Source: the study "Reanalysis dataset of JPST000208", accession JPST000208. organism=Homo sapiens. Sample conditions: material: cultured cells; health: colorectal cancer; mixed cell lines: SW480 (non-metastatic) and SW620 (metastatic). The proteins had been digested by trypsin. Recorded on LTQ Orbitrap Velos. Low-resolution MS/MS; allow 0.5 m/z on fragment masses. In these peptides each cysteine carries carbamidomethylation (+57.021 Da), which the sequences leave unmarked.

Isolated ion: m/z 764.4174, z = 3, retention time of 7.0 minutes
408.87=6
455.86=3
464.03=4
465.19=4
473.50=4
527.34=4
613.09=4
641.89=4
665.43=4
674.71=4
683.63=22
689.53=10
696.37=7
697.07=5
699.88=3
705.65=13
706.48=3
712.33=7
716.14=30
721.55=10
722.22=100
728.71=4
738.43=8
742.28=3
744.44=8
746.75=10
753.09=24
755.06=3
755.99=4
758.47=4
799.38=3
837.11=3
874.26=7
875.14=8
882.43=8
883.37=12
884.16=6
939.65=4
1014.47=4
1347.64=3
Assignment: IGAREPEEAHKEKPYRRPK (0.90)
Mods: none
Elemental formula: C100H163N33O29
Explained intensity: 37%
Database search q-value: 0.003
Observed mass: 2290.230 Da
Labelled peaks: 716.14 [b18^3] | 753.09 [b7] | 683.63 [b17^3] | 705.65 [y11^2] | 883.37 [y14^2] | 738.43 [b13^2] | 882.43 [b8] | 408.87 [y6^2] | 665.43 [b12-18^2] | 527.34 [b5] | 758.47 [p-18^3] | 1347.64 [b12] | 799.38 [y6-17]